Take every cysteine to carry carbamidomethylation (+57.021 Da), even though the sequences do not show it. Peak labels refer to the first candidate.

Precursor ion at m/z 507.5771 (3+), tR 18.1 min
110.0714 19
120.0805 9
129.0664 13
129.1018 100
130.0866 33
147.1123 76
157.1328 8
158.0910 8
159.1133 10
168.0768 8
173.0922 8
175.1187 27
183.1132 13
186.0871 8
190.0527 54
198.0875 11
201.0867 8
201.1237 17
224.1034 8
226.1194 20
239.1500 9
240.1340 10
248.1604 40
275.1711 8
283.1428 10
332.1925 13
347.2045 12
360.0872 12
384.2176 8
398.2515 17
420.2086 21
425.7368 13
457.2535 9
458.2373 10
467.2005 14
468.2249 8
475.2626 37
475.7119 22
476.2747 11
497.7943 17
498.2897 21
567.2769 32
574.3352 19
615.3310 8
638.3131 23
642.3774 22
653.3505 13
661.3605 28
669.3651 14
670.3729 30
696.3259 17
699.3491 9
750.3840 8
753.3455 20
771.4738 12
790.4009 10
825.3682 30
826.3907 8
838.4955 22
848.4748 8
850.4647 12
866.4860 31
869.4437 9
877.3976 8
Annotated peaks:
y1-NH3: 158.0910
y1: 175.1187
a2: 201.1237
y3: 347.2045
y4-H2O: 457.2535
y4-NH3: 458.2373
y4: 475.2626
y5: 574.3352
y6: 661.3605
y7: 790.4009
What it could be: {"EVAEQSSESVQTAR": "highly likely"}
Elemental formula: C60H101N19O27 | Calculated mass: 1519.7114 Da | Share of listed intensity explained: 15% | Backbone bonds with an ion: 6 of 13 | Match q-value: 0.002 | Precursor neutral mass: 1519.709 Da

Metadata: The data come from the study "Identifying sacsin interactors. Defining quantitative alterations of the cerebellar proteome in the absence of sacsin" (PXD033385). Species in the dataset: Homo sapiens and Mus musculus. Experimental condition: strain: C57BL/6; material: cerebellum; genotype: wild type; extract: whole tissue lysate (8 M urea); method: Orbitrap Exploris 480. Cleaved with trypsin. Tandem mass spectra were obtained by HCD.